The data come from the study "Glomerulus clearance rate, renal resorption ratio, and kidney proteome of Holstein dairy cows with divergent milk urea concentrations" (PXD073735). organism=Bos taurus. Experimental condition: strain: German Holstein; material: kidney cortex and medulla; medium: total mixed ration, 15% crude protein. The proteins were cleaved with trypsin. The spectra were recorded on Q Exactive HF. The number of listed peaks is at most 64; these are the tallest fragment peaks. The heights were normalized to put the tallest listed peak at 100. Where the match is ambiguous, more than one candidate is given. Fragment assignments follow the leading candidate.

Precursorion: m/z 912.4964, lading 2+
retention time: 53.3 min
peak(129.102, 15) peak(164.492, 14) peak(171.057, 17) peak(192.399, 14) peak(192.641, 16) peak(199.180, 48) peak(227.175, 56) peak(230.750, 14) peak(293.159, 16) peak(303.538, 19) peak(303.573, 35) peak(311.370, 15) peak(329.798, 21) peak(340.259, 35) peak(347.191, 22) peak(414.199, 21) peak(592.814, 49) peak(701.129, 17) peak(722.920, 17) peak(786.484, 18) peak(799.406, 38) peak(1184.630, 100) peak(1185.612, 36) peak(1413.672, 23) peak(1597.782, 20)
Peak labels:
347.191: y(3)
786.484: y(7)
1184.630: y(11)
592.814: y(11)++
1413.672: y(13)
799.406: y(15)++
227.175: b(2)
340.259: b(3)
129.102: y(1)-H2O
199.180: a(2)
414.199: internal LAND
Leading candidate: IILANDPDADRLAVAEK (fairly confident)
Bond coverage: 6 of 16 | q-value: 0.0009 | From protein: PGM2 protein (PGM2, A6QQ11) | Position in protein: 332-348 | Taxon: Bos taurus | Measured neutral mass: 1822.978 Da | Order taken from the database: N5-D6, P7-D10, R11-V14, A15-K17